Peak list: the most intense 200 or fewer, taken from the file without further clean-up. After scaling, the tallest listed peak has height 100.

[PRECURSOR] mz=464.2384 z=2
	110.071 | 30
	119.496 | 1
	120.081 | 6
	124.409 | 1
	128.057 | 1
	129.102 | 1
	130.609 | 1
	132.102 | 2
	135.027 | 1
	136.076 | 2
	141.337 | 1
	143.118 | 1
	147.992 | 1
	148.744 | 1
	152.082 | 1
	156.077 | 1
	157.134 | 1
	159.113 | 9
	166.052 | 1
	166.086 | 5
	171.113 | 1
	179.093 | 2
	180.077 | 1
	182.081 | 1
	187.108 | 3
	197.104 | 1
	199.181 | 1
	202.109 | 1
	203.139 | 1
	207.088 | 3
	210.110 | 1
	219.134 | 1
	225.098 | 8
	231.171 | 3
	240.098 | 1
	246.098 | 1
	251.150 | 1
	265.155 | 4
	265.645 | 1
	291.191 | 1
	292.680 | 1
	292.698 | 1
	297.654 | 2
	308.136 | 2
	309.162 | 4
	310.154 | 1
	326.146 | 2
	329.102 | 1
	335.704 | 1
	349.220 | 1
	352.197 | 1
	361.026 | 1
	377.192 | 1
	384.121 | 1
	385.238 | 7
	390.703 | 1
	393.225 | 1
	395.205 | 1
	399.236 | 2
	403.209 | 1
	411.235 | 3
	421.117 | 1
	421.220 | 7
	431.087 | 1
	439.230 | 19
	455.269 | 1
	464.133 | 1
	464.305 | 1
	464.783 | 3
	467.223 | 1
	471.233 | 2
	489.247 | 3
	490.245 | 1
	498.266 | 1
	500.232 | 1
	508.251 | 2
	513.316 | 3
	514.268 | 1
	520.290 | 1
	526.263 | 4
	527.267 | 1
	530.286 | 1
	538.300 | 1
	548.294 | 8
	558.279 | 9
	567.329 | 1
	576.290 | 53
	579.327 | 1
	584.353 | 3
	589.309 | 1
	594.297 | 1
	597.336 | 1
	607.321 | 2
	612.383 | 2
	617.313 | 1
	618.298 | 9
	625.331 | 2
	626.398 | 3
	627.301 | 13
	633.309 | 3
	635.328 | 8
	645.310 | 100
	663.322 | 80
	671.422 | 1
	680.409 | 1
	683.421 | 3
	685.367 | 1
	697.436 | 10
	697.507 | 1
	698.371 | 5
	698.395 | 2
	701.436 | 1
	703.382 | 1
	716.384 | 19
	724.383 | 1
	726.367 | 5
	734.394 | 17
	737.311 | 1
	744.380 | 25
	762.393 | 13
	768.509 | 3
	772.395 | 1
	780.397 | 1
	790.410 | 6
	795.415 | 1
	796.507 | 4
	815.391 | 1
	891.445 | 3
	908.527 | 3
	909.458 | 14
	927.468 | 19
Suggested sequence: HSTLHSVF (prob. 0.99)
Mods: none; Elemental formula: C42H62N12O12; Calculated mass: 926.4610 Da; Precursor mass error: +1.3 ppm; Intensity explained: 70%; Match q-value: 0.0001; From protein: GRB10-interacting GYF protein 2 (GIGYF2, Q6Y7W6); Residues: 1236-1243; Taxon: Homo sapiens; Residues whose order the peaks leave open: none
Fragment matches: 110.071: H immonium; 120.081: F immonium; 159.113: internal-SV-CO; 166.086: y1; 187.108: internal-SV; 197.104: a2; 207.088: b2-H2O; 225.098: b2; 251.150: internal-LH; 265.155: y2; 308.136: b3-H2O; 326.146: b3; 352.197: y6²⁺; 411.235: a4; 421.220: b4-H2O; 439.230: b4; 471.233: y4-H2O; 489.247: y4; 548.294: a5; 558.279: b5-H2O; 576.290: b5; 635.328: a6; 645.310: b6-H2O; 663.322: b6; 685.367: y6-H2O; 703.382: y6; 734.394: a7; 744.380: b7-H2O; 762.393: b7; 772.395: y7-H2O; 790.410: y7; 927.468: p

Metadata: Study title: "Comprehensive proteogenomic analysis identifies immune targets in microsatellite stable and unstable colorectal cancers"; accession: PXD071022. Source organism: Homo sapiens. Experimental condition: material: primary tumor tissue (colon); clinical group: colorectal adenocarcinoma; extract: HLA class I peptides (W6/32 immunoprecipitation). Protease digestion: not performed. The mass spectrometer was Orbitrap Ascend.